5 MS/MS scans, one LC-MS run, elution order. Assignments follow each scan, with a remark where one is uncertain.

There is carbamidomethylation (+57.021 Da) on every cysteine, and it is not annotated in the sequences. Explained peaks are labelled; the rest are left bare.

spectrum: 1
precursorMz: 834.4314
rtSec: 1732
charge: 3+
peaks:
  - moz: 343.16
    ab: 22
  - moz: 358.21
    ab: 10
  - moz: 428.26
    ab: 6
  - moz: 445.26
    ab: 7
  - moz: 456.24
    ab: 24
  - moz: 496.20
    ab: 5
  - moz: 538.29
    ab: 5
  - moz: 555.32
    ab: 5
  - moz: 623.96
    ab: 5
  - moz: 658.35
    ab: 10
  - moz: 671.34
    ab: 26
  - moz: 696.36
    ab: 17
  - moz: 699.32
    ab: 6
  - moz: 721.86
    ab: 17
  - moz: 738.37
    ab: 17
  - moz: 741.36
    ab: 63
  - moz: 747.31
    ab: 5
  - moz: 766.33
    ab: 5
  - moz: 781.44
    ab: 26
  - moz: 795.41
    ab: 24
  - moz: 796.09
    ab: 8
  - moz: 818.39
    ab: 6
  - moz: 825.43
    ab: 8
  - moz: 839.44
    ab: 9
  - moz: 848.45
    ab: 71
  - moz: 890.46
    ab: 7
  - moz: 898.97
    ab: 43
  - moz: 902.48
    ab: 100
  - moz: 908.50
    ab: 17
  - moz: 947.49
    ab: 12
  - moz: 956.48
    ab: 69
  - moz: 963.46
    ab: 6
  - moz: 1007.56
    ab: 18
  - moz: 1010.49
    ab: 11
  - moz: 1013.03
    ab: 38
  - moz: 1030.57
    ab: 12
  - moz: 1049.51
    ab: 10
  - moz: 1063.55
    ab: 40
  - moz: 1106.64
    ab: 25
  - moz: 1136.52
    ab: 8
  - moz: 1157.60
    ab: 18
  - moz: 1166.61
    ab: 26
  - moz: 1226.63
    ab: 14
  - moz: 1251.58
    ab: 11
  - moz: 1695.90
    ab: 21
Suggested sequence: no reliable match

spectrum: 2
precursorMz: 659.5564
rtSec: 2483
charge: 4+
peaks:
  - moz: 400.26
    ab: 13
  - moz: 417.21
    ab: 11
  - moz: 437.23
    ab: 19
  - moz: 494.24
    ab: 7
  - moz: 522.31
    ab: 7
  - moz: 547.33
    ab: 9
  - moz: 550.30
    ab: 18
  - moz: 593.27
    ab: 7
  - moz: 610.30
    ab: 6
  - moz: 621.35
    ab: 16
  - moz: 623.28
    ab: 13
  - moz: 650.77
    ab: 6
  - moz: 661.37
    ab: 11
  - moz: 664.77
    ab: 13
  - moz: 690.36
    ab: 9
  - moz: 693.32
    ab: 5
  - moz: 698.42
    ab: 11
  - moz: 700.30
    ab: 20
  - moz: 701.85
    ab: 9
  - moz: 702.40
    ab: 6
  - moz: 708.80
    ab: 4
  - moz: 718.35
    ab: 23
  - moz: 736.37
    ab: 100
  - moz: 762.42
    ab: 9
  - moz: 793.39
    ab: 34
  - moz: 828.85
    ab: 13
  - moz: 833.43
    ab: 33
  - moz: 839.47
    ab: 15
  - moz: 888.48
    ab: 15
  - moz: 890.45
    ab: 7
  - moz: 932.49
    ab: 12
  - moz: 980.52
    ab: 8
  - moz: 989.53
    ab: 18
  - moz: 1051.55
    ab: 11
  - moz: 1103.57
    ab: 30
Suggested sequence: no peptide assigned

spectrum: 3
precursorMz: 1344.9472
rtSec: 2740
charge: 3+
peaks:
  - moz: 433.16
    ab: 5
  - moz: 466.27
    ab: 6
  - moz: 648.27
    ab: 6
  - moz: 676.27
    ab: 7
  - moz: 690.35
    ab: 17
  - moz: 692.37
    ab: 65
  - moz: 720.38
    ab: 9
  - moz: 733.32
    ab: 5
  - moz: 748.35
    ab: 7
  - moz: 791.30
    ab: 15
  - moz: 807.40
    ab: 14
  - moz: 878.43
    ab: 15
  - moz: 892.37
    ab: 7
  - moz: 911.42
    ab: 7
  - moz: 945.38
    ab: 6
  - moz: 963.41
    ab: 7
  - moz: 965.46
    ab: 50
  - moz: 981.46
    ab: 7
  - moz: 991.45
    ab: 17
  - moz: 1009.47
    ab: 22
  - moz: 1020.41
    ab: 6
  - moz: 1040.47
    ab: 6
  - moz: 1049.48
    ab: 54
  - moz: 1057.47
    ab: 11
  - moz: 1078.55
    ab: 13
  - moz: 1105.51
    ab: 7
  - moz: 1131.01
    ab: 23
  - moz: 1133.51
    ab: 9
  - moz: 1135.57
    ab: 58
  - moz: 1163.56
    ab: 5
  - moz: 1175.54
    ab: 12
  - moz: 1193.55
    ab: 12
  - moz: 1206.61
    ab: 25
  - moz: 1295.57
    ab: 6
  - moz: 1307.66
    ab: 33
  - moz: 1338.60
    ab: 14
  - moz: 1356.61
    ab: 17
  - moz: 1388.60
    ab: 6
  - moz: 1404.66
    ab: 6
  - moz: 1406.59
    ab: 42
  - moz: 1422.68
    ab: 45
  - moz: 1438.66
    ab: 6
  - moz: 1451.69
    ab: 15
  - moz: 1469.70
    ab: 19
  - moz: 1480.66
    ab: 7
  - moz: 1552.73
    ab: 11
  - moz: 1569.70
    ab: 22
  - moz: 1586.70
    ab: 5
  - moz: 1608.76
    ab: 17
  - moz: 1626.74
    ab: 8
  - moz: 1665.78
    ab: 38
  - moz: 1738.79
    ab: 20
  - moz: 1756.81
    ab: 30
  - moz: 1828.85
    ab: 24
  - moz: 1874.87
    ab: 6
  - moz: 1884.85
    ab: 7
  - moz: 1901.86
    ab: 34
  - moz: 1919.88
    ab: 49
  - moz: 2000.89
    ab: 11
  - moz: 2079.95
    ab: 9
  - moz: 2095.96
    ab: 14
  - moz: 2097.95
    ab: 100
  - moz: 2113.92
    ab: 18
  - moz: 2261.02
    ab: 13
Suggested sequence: no reliable match

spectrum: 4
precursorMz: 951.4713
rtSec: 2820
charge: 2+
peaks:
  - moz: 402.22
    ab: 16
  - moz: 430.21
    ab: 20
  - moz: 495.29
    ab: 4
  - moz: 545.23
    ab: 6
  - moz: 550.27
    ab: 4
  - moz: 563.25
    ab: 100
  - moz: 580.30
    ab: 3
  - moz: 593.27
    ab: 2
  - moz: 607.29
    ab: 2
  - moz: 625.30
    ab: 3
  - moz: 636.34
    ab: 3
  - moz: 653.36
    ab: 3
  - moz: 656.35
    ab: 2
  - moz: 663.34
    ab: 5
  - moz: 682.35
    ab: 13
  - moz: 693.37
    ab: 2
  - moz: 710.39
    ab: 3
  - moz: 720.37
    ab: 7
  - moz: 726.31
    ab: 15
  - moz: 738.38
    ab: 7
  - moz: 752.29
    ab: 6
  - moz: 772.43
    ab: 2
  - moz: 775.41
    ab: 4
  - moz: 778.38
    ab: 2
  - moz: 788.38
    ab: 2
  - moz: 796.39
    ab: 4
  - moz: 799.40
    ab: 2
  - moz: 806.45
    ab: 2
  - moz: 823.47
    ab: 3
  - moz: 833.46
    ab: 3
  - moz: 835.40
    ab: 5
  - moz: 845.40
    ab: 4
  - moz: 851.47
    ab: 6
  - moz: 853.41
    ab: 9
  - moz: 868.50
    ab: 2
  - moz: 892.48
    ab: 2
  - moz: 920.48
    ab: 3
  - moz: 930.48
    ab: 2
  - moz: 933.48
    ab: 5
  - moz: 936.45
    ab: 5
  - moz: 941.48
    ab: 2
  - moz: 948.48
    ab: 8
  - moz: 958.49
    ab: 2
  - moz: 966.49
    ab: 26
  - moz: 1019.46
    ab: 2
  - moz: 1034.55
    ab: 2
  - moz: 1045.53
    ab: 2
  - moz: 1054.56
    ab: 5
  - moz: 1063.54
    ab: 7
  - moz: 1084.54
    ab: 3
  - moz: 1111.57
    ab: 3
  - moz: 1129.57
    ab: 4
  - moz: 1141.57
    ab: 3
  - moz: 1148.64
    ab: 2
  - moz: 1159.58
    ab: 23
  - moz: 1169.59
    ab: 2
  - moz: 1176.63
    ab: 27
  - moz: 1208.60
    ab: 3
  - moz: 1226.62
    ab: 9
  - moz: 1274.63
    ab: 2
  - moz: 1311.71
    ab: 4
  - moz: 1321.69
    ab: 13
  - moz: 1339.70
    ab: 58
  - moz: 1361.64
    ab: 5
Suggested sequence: none found

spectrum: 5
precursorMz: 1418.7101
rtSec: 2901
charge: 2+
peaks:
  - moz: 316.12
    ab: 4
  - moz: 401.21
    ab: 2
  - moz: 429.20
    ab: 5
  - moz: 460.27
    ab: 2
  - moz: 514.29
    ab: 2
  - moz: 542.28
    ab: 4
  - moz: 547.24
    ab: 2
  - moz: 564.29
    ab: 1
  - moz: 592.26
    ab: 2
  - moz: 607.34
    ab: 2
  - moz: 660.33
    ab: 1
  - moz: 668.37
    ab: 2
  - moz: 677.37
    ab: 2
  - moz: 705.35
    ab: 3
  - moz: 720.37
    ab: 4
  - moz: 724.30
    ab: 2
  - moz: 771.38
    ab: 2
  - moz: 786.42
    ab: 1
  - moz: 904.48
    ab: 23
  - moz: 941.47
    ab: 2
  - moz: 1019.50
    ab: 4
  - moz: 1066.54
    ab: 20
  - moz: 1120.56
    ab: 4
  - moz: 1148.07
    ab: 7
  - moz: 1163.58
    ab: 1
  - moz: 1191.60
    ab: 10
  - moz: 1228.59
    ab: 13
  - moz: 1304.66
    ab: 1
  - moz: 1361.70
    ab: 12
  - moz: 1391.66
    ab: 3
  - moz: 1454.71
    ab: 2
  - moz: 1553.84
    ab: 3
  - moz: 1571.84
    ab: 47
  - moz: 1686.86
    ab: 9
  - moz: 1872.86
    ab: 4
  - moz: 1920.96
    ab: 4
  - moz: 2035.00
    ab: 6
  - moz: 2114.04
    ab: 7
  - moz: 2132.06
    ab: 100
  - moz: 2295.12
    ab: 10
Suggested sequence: unidentified

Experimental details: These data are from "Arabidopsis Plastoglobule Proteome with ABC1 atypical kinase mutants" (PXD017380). The sample is from Arabidopsis thaliana. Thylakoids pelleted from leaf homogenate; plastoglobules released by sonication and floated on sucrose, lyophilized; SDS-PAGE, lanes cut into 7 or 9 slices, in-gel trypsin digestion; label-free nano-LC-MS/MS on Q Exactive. Sample details: strain: Col-0; time: 2.5 weeks growth; medium: soil, 16 hour photoperiod. The digest was prepared with trypsin. Spectra were acquired on Q Exactive.